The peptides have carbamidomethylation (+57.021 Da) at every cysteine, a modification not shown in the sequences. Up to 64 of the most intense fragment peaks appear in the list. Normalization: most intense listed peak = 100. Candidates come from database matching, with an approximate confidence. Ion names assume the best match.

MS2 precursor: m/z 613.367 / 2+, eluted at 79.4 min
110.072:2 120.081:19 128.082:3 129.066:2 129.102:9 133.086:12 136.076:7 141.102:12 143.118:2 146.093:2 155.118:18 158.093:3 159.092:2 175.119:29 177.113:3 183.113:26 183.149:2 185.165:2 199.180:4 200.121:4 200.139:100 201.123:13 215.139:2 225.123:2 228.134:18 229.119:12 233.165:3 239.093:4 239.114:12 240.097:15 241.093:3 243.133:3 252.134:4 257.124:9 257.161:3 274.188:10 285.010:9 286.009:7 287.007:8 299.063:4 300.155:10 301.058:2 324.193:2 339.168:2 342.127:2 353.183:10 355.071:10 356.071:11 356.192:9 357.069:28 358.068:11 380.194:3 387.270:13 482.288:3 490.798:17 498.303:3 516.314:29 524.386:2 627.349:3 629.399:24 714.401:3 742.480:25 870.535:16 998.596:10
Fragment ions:
175.119 → y1 +R
274.188 → y2 +V
387.270 → y3 +L
516.314 → y4 +E
629.399 → y5 +I
742.480 → y6 +L
870.535 → y7 +Q
998.596 → y8 +Q
228.134 → b2 +NI
356.192 → b3 +Q
158.093 → y1-NH3
257.161 → y2-NH3
498.303 → y4-H2O
490.798 → y8-H2O++
339.168 → b3-NH3
200.139 → a2
215.139 → int IE-CO
225.123 → int IE-H2O
243.133 → int IE
257.124 → int QQ
Leading candidate: NIQQLIELVR (prob. 99%)
Elemental formula: C54H96N16O16
Monoisotopic mass: 1224.7190 Da
Bond coverage: 8 of 9
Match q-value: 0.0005
Source protein: Up-regulator of cell proliferation (URGCP, Q8TCY9)
Species: Homo sapiens

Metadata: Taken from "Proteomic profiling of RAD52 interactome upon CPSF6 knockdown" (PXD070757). This one is from Homo sapiens. Sample details: strain: HEK293T; material: cells; treatment: RAD52-FLAG bait; extract: anti-FLAG immunoprecipitation. The sample was digested using trypsin. Peptides were fragmented with HCD and the spectra were recorded on Q Exactive.